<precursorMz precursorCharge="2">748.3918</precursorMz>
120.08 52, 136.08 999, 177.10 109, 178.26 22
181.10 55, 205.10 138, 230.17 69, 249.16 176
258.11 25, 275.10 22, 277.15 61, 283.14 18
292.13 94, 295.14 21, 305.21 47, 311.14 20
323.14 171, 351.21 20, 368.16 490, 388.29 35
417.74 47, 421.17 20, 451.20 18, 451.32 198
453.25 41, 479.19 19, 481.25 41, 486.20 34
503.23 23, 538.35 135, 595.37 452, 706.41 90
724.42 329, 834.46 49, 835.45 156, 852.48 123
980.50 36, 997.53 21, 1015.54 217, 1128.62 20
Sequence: GFYIYQEGSK[TMTpro]
Match confidence: very strong, 99%
Mods: a TMTpro tag on K10; Source protein: Trifunctional enzyme subunit alpha, mitochondrial (Hadha, Q8BMS1); Residues: 635-644; Protein's organism: Mus musculus
Fragment annotation:
451.32 → y1
538.35 → y2
595.37 → y3
724.42 → y4
852.48 → y5
1015.54 → y6
1128.62 → y7
205.10 → b2
368.16 → b3
481.25 → b4
706.41 → y4-18
834.46 → y5-18
835.45 → y5-17
417.74 → y5-18(2+)
997.53 → y6-18
177.10 → a2
453.25 → a4
249.16 → int. YI-28
258.11 → int. QE
277.15 → int. YI
283.14 → int. FY-28
292.13 → int. YQ
311.14 → int. FY
421.17 → int. YQE
120.08 → imm(F)
136.08 → imm(Y)
305.21 → intact tag

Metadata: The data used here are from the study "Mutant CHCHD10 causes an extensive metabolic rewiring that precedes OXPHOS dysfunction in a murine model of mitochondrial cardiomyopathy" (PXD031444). Species sampled: Mus musculus. Recorded for this sample: material: heart. The digesting enzyme was trypsin. MS instrument: Orbitrap Fusion Lumos | fragmentation: HCD.